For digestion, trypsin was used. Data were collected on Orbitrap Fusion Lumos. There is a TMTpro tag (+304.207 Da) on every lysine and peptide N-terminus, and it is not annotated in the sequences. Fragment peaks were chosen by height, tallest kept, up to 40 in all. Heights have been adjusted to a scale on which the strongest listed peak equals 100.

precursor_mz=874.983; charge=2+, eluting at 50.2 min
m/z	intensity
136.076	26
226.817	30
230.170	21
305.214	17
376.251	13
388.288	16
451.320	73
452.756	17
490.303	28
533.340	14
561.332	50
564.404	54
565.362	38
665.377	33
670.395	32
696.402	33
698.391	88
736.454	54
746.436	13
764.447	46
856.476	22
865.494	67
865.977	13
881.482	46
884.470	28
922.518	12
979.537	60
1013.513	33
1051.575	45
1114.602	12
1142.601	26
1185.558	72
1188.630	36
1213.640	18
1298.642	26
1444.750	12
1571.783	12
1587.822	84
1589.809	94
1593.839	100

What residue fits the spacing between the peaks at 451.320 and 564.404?
It works out to 113.084, which fits leucine or isoleucine (L/I) (residue mass 113.084).

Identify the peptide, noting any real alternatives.
GQAHWEGDIK, firm, 99%

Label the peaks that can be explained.
m/z 451.320: y1
m/z 564.404: y2
m/z 736.454: y4
m/z 865.494: y5
m/z 1051.575: y6
m/z 1188.630: y7
m/z 561.332: b3
m/z 698.391: b4
m/z 884.470: b5
m/z 1013.513: b6
m/z 1185.558: b8
m/z 1298.642: b9
m/z 533.340: a3
m/z 670.395: a4
m/z 856.476: a5
m/z 865.977: prec-H2O 2+
m/z 305.214: intact tag